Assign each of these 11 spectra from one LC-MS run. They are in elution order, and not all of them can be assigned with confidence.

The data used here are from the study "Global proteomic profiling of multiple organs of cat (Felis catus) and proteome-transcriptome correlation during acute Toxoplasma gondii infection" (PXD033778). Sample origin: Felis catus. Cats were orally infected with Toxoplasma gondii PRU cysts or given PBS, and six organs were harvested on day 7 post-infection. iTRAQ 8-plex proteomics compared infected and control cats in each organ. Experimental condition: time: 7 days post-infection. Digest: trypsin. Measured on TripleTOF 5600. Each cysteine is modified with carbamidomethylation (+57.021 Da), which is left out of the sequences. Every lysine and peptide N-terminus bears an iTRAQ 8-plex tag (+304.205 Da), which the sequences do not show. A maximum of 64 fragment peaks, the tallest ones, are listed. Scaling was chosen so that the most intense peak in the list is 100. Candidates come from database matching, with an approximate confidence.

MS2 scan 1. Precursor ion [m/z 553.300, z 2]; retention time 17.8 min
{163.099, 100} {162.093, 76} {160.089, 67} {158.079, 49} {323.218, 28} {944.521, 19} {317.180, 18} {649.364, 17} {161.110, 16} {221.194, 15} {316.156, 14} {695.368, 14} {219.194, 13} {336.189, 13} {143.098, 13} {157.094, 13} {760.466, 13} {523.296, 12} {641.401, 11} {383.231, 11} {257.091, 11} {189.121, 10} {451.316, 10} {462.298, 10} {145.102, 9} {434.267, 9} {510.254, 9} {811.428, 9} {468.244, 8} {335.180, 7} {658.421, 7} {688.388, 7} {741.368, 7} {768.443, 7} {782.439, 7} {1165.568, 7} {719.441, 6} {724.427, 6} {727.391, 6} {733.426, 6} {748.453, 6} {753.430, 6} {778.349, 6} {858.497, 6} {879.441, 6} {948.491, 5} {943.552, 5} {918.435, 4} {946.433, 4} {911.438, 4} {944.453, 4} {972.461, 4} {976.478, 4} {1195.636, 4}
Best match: none found

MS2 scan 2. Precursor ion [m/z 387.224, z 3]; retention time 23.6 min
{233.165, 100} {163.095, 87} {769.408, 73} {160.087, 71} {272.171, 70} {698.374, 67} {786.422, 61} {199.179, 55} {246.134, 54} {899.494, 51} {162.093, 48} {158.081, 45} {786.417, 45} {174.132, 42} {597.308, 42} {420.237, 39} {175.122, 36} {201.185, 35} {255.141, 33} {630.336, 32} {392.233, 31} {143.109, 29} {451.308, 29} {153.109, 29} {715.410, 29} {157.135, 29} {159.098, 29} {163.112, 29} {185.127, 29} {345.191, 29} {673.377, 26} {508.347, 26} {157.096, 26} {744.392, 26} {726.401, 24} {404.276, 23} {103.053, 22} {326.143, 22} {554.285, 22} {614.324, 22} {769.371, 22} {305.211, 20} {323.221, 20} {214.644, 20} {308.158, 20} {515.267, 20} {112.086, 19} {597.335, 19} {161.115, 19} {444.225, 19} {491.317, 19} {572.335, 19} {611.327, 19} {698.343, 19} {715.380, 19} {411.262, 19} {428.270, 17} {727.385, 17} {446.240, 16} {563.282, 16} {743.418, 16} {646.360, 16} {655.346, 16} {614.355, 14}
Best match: PGSWRPR
Confidence: 50%
Other candidates: something else (50%)
Fragment annotation:
112.09,immonium R-NH3
175.12,y1
214.64,y3(2+)
255.14,y2-NH3
272.17,y2
305.21,tag ion
428.27,y3
597.34,y4-NH3
614.36,y4

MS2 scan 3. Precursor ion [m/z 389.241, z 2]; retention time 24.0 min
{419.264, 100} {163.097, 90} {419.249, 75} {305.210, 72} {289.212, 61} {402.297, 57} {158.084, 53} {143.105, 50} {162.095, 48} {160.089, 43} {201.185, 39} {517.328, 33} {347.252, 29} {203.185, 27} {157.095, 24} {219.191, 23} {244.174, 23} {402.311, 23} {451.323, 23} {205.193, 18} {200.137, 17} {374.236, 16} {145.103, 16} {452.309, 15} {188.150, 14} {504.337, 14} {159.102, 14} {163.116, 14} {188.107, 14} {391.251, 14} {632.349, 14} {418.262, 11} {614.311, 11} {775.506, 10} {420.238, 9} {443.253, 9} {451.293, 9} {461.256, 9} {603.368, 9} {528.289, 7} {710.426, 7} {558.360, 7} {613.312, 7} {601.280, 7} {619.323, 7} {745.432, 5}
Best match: no confident match

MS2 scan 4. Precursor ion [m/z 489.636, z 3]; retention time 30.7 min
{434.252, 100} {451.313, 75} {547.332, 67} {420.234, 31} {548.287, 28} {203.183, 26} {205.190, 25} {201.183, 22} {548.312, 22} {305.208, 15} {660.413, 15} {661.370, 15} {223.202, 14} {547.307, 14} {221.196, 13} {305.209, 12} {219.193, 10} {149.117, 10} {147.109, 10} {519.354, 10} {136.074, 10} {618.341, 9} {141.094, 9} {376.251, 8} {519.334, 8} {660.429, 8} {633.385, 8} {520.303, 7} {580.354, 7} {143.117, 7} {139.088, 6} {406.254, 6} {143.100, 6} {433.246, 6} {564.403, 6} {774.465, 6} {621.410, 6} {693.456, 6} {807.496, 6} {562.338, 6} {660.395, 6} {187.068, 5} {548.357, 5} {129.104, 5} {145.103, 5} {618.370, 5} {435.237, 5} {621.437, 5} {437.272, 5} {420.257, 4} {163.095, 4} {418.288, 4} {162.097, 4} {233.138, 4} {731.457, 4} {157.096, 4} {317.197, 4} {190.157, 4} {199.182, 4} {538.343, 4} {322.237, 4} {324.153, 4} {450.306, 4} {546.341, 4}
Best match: EIIADGLK
Confidence: 80%
Other candidates: something else (20%)
Fragment annotation:
305.21,tag ion
406.25,a1
434.25,b1
451.31,y1
519.35,a2
547.33,b2
564.40,y2
660.43,b3
731.46,b4
807.50,y5

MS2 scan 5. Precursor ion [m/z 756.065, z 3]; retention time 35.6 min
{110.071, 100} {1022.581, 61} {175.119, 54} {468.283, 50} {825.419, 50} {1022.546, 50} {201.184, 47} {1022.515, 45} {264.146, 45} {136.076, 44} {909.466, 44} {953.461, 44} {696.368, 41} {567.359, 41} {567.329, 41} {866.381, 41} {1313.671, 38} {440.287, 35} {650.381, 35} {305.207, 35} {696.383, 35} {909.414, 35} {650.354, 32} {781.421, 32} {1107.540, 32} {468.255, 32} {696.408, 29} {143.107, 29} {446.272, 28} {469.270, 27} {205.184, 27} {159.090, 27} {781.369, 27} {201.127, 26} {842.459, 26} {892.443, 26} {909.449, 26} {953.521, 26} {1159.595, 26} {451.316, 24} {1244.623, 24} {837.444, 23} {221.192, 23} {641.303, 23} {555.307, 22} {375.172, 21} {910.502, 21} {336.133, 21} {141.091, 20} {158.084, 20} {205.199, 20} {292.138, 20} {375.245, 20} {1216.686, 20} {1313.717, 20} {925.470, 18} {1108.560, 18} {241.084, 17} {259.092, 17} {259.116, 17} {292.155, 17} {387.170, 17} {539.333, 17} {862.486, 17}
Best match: YVEEQPGHLQMGFASIR
Confidence: 85%
Other candidates: something else (15%)
Intensity explained: 33%
Bonds covered: 10 of 16
Fragment annotation:
110.07,immonium H
136.08,immonium Y
175.12,y1
292.14,int. PGH
440.29,a1
446.27,y4
468.28,b1
650.35,y6
696.38,b3
825.42,b4
892.44,y8-NH3
909.47,y8
1022.55,y9
1159.60,y10
1244.62,b8
1313.67,y12

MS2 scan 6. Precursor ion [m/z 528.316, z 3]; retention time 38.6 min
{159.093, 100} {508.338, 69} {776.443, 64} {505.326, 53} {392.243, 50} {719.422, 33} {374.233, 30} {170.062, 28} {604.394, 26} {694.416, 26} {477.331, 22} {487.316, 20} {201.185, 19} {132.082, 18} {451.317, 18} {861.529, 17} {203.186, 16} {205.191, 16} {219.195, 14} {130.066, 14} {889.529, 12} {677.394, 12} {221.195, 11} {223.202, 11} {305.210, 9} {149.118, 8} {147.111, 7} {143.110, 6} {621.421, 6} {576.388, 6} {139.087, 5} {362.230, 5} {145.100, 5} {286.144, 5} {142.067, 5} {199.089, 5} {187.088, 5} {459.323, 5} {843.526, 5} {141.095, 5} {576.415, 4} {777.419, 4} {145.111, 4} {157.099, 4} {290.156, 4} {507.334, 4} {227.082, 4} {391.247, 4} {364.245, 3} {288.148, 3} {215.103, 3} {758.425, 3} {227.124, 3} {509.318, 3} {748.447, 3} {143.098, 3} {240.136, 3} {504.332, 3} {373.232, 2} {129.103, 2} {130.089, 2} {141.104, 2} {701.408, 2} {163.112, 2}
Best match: unknown

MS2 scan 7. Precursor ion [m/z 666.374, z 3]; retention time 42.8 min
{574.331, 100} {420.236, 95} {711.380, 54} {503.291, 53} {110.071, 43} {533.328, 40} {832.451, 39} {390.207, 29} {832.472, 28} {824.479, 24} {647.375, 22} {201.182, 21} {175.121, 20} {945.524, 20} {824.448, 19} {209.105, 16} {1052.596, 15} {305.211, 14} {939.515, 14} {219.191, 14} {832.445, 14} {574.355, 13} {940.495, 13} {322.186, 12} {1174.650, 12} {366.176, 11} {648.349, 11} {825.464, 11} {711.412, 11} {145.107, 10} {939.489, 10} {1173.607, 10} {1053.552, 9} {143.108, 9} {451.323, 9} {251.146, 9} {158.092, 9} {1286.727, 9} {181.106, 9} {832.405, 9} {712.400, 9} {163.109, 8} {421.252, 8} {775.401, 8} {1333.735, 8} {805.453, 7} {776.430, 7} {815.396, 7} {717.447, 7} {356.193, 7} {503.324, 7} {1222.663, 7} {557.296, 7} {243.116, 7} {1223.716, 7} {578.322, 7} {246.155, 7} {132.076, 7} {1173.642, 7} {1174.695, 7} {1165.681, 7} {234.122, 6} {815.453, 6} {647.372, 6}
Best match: NLNQGLLDLHALGSAR selected as M+1
Confidence: 80%
Other candidates: something else (20%)
Fragment annotation:
110.07,immonium H
158.09,y1-NH3
175.12,y1
246.16,y2
305.21,tag ion
322.19,int. LHA
356.19,y7(2+)
366.18,int. DLH
390.21,y4
503.29,y5
557.30,y6-NH3
574.33,y6
711.38,y7
824.48,y8
832.47,b13(2+)
939.49,y9
940.50,y9 isotope
1052.60,y10
1165.68,y11
1333.74,y13-NH3

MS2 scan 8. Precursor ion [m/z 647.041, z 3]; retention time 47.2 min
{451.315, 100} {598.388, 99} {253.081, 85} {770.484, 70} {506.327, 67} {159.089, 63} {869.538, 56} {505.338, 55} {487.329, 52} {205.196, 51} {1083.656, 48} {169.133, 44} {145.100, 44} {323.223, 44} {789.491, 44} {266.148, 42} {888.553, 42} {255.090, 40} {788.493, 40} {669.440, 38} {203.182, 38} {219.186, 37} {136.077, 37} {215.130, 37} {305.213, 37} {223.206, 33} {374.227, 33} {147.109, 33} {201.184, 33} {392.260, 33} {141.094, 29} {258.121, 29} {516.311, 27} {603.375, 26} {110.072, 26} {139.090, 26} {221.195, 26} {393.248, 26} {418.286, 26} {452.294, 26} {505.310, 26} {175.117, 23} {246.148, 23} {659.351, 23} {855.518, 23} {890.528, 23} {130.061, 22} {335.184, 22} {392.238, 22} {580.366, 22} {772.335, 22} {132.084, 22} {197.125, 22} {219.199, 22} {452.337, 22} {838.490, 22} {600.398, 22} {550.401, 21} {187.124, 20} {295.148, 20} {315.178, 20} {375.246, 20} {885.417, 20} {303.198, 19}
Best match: no peptide assigned

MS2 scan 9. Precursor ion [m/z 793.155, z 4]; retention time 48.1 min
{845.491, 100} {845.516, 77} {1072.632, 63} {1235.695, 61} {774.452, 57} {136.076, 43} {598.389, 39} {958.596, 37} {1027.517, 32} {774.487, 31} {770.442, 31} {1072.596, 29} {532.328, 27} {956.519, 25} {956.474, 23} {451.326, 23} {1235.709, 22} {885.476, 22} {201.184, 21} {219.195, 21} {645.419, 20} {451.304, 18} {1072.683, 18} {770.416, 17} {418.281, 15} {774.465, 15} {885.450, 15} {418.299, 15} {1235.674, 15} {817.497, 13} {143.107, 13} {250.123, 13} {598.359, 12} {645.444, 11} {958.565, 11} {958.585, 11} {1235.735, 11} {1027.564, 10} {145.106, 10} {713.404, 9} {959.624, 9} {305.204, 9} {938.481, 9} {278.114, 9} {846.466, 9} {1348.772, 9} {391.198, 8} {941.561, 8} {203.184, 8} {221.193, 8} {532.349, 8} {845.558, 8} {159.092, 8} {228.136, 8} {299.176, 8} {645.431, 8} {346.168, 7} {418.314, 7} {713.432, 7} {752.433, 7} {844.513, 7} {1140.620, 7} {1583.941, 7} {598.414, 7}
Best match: not identified

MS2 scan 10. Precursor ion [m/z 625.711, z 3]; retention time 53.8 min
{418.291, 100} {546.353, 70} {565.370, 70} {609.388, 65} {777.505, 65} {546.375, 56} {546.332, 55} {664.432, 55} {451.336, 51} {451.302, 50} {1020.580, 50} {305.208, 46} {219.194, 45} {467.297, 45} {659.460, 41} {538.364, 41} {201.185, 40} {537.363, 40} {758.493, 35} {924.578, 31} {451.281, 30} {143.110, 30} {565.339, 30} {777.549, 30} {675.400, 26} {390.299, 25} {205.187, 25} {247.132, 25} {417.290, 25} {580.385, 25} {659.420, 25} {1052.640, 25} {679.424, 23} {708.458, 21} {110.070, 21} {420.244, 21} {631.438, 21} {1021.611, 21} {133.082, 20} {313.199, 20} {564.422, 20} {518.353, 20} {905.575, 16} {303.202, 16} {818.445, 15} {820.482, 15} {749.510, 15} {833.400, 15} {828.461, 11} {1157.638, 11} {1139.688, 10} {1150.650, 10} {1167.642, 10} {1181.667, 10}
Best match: LQIVFDFVASK
Confidence: 70%
Other candidates: something else (30%)
Fragment annotation:
390.30,a1
418.29,b1
518.35,a2
546.35,b2
609.39,y3
631.44,a3
708.46,y4
758.49,b4
905.58,b5
1150.65,b7-NH3

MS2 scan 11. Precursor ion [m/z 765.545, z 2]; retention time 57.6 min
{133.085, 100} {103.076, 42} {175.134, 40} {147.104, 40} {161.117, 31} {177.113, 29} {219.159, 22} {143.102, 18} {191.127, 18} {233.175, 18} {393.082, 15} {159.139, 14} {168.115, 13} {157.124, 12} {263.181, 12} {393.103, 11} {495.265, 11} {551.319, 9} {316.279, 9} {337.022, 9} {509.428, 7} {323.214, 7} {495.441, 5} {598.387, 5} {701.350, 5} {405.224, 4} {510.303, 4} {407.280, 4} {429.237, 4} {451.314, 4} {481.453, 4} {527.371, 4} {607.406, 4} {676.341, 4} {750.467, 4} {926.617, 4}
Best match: no confident match